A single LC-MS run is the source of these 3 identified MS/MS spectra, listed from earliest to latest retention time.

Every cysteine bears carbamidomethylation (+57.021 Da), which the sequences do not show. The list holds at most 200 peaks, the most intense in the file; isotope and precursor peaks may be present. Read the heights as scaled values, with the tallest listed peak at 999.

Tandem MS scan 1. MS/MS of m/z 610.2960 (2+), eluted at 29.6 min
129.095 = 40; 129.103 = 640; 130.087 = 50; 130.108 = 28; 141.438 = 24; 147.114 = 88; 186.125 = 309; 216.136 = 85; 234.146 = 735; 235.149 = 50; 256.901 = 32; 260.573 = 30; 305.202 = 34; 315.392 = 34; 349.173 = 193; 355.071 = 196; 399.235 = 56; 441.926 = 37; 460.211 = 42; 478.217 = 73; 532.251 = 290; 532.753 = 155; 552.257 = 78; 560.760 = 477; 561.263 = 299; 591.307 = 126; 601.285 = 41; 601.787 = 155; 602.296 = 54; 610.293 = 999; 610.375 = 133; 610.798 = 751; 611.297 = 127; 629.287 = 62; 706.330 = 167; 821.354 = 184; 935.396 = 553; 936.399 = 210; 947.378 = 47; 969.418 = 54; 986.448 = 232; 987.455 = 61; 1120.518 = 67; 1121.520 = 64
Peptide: VGKNDDLEDSK
Est. probability: 0.99
Peaks accounted for: 610.293 prec^2, 610.798 prec^2+i, 234.146 y2, 129.103 a2, 935.396 y8, 560.760 y10^2, 186.125 internal-GK, 561.263 y10^2+i, 532.251 y9^2, 986.448 b9, 936.399 y8+i, 349.173 y3, 821.354 y7, 706.330 y6, 532.753 y9^2+i, 601.787 prec-NH3^2, 611.297 prec^2+2i, 591.307 y5, 147.114 y1, 216.136 y2-H2O, 478.217 y4, 1120.518 y10, 1121.520 y10+i, 629.287 b6, 987.455 b9+i, 399.235 b4, 969.418 b9-NH3, 235.149 y2+i, 130.087 y1-NH3, 460.211 y4-H2O, 601.285 prec-H2O^2, 130.108 a2+i

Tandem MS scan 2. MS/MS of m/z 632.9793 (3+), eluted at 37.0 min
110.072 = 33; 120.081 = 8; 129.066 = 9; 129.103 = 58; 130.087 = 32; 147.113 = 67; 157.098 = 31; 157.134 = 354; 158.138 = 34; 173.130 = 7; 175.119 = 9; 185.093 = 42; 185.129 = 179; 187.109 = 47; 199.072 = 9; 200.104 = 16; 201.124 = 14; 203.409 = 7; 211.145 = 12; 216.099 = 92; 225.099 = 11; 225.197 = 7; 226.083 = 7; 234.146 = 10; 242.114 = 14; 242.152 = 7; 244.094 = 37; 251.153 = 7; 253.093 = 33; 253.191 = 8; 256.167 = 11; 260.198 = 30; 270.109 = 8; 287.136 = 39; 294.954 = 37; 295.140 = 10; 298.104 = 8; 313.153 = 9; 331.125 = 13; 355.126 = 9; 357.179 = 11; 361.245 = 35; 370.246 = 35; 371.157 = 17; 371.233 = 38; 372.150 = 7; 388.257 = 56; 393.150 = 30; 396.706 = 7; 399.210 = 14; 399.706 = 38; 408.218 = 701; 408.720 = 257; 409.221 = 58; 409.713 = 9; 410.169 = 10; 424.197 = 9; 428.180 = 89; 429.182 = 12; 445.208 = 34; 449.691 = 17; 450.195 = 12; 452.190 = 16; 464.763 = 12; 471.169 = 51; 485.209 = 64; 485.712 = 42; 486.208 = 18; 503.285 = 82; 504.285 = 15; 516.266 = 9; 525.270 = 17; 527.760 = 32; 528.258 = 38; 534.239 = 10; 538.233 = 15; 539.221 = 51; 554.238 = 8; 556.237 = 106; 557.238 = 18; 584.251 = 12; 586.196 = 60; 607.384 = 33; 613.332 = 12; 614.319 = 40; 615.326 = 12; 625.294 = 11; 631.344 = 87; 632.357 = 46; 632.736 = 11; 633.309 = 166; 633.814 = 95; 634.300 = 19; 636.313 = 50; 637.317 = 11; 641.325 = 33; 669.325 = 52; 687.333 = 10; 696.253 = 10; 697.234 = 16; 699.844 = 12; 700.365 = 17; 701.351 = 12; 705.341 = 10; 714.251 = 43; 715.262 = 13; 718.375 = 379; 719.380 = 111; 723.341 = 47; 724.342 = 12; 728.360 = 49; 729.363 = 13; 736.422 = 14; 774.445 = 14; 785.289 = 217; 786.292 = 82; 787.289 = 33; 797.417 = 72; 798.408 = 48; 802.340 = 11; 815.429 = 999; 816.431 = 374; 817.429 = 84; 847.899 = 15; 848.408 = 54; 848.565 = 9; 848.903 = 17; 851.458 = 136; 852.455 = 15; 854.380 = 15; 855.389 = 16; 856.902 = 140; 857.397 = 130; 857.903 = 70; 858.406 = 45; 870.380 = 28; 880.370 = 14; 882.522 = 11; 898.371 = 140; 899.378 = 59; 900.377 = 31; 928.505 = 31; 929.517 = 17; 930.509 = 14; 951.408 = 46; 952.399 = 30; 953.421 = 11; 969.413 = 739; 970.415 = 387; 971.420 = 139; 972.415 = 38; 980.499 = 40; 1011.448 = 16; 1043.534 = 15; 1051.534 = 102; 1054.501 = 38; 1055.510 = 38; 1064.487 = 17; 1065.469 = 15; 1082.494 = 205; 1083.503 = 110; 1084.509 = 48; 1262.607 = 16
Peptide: ALAQDHSMDIPSQDQLK
Est. probability: 0.99
Peaks accounted for: 815.429 y7, 969.413 b9, 408.218 y7^2, 970.415 b9+i, 718.375 y6, 816.431 y7+i, 157.134 a2, 408.720 y7^2+i, 1082.494 b10, 185.129 b2, 856.902 y15^2, 971.420 b9+2i, 857.397 y15^2+i, 719.380 y6+i, 1083.503 b10+i, 556.237 internal-PSQDQ, 216.099 internal-SQ, 428.180 internal-PSQD, 631.344 y5, 817.429 y7+2i, 503.285 y4, 797.417 y7-H2O, 857.903 y15^2+2i, 147.113 y1, 485.209 b9^2, 129.103 y1-H2O, 409.221 y7^2+2i, 388.257 y3, 669.325 internal-PSQDQL, 471.169 internal-DHSM, 636.313 b6, 1084.509 b10+2i, 798.408 y7-NH3, 723.341 b7, 951.408 b9-H2O, 858.406 y15^2+3i, 185.093 internal-PS, 485.712 b9^2+i, 614.319 y5-NH3, 1055.510 a10+i, 1054.501 a10, 972.415 b9+3i, 371.233 y3-NH3, 399.706 y7-NH3^2, 244.094 internal-QD, 370.246 y3-H2O, 158.138 a2+i, 253.093 internal-DH, 110.072 imm. H, 130.087 y1-NH3, 157.098 internal-PS-CO, 928.505 y8, 260.198 y2, 557.238 internal-PSQDQ+i, 486.208 b9^2+2i, 1064.487 b10-H2O, 700.365 y6-H2O, 200.104 internal-AQ, 855.389 b8+i, 452.190 internal-AQDH, 847.899 y15-H2O^2, 1065.469 b10-NH3, 1043.534 y9, 854.380 b8, 504.285 y4+i, 399.210 y7-H2O^2, 331.125 internal-SQD, 429.182 internal-PSQD+i, 724.342 b7+i, 613.332 y5-H2O, 464.763 y8^2, 701.351 y6-NH3, 211.145 internal-IP, 615.326 y5-NH3+i, 699.844 y12^2, 357.179 internal-DQL, 225.099 internal-HS, 256.167 b3, 637.317 b6+i, 705.341 b7-H2O, 295.140 internal-PSQ-H2O, 313.153 internal-PSQ, 372.150 internal-QDQ, 242.152 internal-QL

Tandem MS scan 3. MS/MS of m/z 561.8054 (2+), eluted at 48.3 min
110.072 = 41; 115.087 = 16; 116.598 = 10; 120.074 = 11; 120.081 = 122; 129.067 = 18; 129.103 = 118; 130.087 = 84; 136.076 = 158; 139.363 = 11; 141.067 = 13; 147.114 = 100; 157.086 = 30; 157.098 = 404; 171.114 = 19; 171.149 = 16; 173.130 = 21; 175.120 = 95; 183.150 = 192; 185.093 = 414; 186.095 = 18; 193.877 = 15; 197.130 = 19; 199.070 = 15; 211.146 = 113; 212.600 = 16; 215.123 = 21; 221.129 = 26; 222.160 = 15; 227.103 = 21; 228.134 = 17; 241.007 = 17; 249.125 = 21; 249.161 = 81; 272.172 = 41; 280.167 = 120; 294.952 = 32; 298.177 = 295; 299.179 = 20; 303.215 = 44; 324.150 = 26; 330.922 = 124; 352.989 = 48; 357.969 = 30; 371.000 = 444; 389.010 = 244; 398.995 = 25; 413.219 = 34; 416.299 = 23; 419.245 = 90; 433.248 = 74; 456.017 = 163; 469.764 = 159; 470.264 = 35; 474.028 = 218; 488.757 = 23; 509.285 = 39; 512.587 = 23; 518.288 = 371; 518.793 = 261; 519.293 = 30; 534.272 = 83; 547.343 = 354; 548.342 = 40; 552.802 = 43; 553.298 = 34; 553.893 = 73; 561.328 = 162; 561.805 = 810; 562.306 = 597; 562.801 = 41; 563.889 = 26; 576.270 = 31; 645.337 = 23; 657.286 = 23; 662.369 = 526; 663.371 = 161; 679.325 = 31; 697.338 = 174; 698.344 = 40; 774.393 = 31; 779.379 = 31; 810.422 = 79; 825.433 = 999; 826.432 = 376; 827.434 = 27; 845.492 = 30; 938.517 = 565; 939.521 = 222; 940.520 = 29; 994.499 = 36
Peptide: SPLYDMLRK
Est. probability: 0.99
Peaks accounted for: 825.433 y6, 561.805 prec^2, 562.306 prec^2+i, 938.517 y7, 662.369 y5, 185.093 b2, 157.098 a2, 826.432 y6+i, 518.288 y8^2, 547.343 y4, 298.177 b3, 518.793 y8^2+i, 939.521 y7+i, 183.150 internal-PL-CO, 663.371 y5+i, 469.764 y7^2, 136.076 imm. Y, 280.167 b3-H2O, 129.103 y1-H2O, 211.146 internal-PL, 147.114 y1, 130.087 y1-NH3, 303.215 y2, 552.802 prec-H2O^2, 548.342 y4+i, 509.285 y8-H2O^2, 470.264 y7^2+i, 413.219 y6^2, 576.270 b5, 519.293 y8^2+2i, 940.520 y7+2i, 827.434 y6+2i, 645.337 y5-NH3, 416.299 y3, 488.757 b8^2, 299.179 b3+i, 186.095 b2+i

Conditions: The material is from Homo sapiens. Fragmented using HCD.